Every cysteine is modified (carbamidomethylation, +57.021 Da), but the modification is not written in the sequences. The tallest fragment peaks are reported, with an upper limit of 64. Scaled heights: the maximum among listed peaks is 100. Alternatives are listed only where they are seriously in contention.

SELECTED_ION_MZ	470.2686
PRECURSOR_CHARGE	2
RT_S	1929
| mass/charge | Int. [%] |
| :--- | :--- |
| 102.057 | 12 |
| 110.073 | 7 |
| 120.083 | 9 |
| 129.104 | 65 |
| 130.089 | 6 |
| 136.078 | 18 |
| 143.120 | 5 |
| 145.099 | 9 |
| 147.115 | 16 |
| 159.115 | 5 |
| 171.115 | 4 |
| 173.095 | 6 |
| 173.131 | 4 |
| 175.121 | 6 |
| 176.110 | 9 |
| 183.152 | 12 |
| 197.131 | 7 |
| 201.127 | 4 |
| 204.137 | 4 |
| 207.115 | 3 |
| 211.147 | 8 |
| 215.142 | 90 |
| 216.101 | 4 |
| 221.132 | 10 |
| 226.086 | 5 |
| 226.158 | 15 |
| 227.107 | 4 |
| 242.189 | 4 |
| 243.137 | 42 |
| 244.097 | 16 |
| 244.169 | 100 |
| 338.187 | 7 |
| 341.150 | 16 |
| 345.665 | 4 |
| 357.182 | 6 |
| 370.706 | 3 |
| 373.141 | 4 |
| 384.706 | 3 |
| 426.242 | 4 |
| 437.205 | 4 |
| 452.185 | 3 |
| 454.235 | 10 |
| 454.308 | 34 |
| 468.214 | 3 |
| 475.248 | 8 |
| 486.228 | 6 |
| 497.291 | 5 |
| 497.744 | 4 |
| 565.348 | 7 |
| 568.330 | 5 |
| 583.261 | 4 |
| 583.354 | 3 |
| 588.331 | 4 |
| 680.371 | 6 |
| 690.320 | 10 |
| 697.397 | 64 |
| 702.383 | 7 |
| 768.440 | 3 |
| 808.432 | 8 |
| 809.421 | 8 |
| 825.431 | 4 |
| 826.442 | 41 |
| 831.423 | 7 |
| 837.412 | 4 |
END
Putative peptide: LENEPIPK (very strong)
Modified residues: none; Chemical formula: C42H70N10O14; Intensity explained: 75%; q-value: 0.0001; Neutral mass: 938.523 Da
Fragment assignments:
| m/z | ion |
|---|---|
| 147.115 | y1 |
| 244.169 | y2 |
| 454.308 | y4 |
| 583.354 | y5 |
| 697.397 | y6 |
| 826.442 | y7 |
| 243.137 | b2 |
| 357.182 | b3 |
| 486.228 | b4 |
| 129.104 | y1-H2O |
| 130.089 | y1-NH3 |
| 226.158 | y2-H2O |
| 565.348 | y5-H2O |
| 680.371 | y6-NH3 |
| 808.432 | y7-H2O |
| 809.421 | y7-NH3 |
| 468.214 | b4-H2O |
| 215.142 | a2 |
| 183.152 | internal PI-CO |
| 211.147 | internal PI |
| 216.101 | internal EN-CO |
| 226.086 | internal EN-H2O |
| 227.107 | internal EP |
| 244.097 | internal EN |
| 341.150 | internal NEP |
| 373.141 | internal ENE |
| 454.235 | internal NEPI |
| 102.057 | imm E |
Likely interfering peptide: LKTAYENLHYR, charge 3, m/z 469.93; its peaks: y1 175.121, b2 242.189, y2 338.187, y3 475.248, y4 588.331, y5 702.383, y6 831.423

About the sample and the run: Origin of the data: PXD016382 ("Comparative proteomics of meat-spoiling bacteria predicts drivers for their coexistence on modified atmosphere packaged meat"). Recorded for this sample: material: bacterial cells; medium: meat simulation medium; time: exponential growth phase. The enzyme used for digestion was trypsin. Recorded with HCD fragmentation (instrument: Q Exactive HF-X).